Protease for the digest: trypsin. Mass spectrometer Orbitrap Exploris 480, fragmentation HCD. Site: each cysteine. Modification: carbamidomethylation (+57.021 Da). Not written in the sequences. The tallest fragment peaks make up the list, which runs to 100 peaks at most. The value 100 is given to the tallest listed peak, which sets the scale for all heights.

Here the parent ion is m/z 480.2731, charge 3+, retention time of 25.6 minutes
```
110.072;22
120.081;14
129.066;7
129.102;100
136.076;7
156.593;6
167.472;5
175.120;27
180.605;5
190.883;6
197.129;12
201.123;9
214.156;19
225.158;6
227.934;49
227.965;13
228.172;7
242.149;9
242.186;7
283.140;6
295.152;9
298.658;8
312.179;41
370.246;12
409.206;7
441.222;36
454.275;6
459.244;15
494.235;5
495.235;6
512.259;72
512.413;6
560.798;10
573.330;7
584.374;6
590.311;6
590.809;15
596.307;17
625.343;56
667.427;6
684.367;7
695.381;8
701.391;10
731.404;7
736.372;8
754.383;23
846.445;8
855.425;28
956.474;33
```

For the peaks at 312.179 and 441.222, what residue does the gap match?
The residue mass of glutamate (E) is 129.043, which matches the gap of 129.043.

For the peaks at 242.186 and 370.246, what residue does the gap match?
The distance between the peaks is 128.060, which fits the residue mass of glutamine (Q), 128.059.

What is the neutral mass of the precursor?
(m/z − 1.00728) × 3 = 1437.797 Da.

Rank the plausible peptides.
LKQITTELAEHR
Estimated confidence: 0.98
Other possibilities: none in contention

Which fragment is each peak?
110.072: imm(H), 156.593: y(2)²⁺, 175.120: y(1), 214.156: internal-QI-CO, 225.158: b(2)-NH3, 242.149: internal-QI, 242.186: b(2), 295.152: y(2)-NH3, 312.179: y(2), 370.246: b(3), 441.222: y(3), 495.235: y(4)-NH3, 512.259: y(4), 584.374: b(5), 590.311: y(10)-H2O²⁺, 590.809: y(10)-NH3²⁺, 625.343: y(5), 736.372: y(6)-H2O, 754.383: y(6), 855.425: y(7), 956.474: y(8)

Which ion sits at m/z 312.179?
m/z 312.179, ion y(2), the last 2 residues (HR), charge 1+.